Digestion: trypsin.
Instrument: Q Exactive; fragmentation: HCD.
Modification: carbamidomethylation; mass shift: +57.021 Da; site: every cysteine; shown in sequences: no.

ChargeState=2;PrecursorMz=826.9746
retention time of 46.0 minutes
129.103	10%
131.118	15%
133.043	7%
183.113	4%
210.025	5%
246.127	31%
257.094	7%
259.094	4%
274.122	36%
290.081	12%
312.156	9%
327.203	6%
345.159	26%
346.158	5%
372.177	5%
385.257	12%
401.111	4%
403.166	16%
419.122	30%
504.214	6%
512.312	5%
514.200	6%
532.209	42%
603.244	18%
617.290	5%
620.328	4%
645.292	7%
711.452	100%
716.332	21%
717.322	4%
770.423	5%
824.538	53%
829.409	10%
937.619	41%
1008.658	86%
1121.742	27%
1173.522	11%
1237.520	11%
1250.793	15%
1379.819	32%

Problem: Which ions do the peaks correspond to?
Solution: [(385.26, "y3"), (711.45, "y6"), (824.54, "y7"), (937.62, "y8"), (1008.66, "y9"), (1121.74, "y10"), (1250.79, "y11"), (1379.82, "y12"), (274.12, "b2"), (403.17, "b3"), (532.21, "b4"), (645.29, "b5"), (716.33, "b6"), (829.41, "b7"), (514.20, "b4-H2O"), (246.13, "a2"), (504.21, "a4"), (259.09, "internal EE"), (290.08, "internal CE"), (327.20, "internal PTK"), (372.18, "internal EEI"), (401.11, "internal CEE-H2O"), (419.12, "internal CEE"), (133.04, "C(cam) immonium")]

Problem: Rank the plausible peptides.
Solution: ICEEIAIIPTKPLR
Confidence in the match: secure, 99%

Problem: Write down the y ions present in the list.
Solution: y3, y6, y7, y8, y9, y10, y11 and y12.